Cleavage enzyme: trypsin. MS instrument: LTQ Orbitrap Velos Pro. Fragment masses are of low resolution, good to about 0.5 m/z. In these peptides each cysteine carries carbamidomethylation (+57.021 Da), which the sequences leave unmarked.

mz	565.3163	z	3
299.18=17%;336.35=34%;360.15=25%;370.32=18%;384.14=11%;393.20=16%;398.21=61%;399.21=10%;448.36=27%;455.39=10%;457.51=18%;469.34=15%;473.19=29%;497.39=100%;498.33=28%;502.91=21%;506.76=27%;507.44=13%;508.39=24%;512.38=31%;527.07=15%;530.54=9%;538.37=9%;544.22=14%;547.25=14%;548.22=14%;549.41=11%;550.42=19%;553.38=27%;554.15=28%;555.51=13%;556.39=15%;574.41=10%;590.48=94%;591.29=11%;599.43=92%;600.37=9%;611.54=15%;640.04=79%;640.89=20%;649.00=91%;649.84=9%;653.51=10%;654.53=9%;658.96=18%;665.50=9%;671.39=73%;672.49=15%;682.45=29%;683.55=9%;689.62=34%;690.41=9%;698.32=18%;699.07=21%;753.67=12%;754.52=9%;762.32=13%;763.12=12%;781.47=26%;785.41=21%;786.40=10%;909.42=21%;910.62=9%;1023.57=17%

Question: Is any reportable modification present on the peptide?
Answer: Nope.

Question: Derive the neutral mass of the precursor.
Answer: 1692.927 Da; that is (m/z − 1.00728) times 3.

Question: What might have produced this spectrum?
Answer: GLGAVVGQVQNPTIQGR
Estimated confidence: almost certain

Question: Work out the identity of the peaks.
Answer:
b4 299.18
y6(2+) 336.35
y3 360.15
b5 398.21
b5 M+1 399.21
y8(2+) 457.51
y4 473.19
b6 497.39
b6 M+1 498.33
y9(2+) 506.76
b11(2+) 512.38
y5 574.41
y11(2+) 599.43
b13(2+) 611.54
y12(2+) 649.00
y6 671.39
y6 M+1 672.49
b8 682.45
b8 M+1 683.55
y13(2+) 698.32
y15(2+) 762.32
b9 781.47
y7 785.41
y7 M+1 786.40
b10 909.42
b11 1023.57